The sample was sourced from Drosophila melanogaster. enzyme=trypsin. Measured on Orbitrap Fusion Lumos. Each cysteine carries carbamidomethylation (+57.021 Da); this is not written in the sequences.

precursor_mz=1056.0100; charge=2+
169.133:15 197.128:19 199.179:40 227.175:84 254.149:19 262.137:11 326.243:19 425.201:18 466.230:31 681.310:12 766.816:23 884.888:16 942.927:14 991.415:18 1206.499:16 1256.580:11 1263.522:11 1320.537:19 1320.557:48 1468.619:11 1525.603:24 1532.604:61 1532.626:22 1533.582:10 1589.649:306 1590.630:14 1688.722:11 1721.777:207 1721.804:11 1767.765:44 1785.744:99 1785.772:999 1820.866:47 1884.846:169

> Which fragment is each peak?
262.14 y2
425.20 y3
681.31 y5
991.42 y7
1206.50 y9
1263.52 y10
1320.56 y11
1532.63 y13
766.82 y13++
1589.65 y14
1688.72 y15
1785.77 y16
1884.85 y17
942.93 y17++
227.18 b2
326.24 b3
1721.78 y16-CH4SO
1767.77 y16-H2O
884.89 y16-NH3++
199.18 a2
169.13 int. VP-CO
197.13 int. VP
254.15 int. PVG
466.23 int. PVGPD

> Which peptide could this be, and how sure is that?
LIVPVGPDGGSQYM(+15.99)QQYDK (high)